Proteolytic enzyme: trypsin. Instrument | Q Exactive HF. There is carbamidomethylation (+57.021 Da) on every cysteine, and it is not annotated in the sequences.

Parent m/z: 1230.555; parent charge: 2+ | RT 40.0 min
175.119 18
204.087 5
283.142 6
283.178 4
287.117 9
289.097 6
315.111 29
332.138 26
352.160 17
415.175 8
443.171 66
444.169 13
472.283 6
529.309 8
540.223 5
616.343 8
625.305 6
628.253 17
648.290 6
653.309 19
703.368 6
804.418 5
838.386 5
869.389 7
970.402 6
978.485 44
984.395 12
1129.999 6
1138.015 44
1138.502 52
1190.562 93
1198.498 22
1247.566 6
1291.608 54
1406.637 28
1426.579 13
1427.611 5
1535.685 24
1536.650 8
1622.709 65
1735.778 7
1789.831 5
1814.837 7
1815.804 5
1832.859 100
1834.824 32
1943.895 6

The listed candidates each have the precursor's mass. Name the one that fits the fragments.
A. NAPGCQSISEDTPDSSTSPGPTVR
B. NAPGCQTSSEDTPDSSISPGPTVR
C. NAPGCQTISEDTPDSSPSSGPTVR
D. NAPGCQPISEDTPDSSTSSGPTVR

Option: D; peptide: NAPGCQPISEDTPDSSTSSGPTVR. b and y ions matched in the spectrum: 7 for A, 7 for B, 9 for C and 18 for D.

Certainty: 0.99
Peak labels: 175.119 y1; 283.142 b3; 289.097 internal-CQ; 315.111 internal-PGC; 443.171 internal-PGCQ; 472.283 y4; 529.309 y5; 540.223 internal-PGCQP; 616.343 y6; 628.253 b6; 653.309 internal-PGCQPI; 703.368 y7; 804.418 y8; 838.386 b8; 978.485 y10; 1138.015 y22²⁺; 1190.562 y12; 1291.608 y13; 1406.637 y14; 1535.685 y15; 1622.709 y16; 1735.778 y17; 1814.837 y18-H2O; 1815.804 y18-NH3; 1832.859 y18; 1943.895 y19-NH3